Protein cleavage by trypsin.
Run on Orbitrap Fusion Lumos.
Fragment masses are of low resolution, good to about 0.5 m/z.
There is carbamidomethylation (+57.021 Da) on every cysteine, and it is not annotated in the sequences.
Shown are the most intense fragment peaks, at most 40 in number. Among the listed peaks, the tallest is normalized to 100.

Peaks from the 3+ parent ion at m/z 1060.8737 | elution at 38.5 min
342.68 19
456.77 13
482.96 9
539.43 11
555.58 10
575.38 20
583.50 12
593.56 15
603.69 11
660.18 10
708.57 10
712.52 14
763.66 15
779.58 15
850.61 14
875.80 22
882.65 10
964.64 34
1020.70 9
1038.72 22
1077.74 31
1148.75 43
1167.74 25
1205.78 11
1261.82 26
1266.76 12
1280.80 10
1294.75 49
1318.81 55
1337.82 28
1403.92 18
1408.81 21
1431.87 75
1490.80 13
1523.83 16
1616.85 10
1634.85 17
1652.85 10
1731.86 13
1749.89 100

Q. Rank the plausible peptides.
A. GSAGQAVHAANIALGLPEDAGLEFQGLHPVGSP
Estimated confidence: confident, 99%

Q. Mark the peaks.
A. 1749.89 [y17], 1431.87 [b16], 1318.81 [b15], 1294.75 [b27 2+], 1148.75 [b13], 964.64 [b11], 1077.74 [b12], 1337.82 [y13], 1261.82 [b14], 1167.74 [y11], 1038.72 [y10], 875.80 [y17 2+], 1408.81 [y14], 1523.83 [y15], 779.58 [b9], 763.66 [y8], 593.56 [y6], 850.61 [b10], 539.43 [b12 2+], 708.57 [b8], 1652.85 [y16], 660.18 [b15 2+], 1280.80 [y12], 1020.70 [y10-H2O], 482.96 [b11 2+]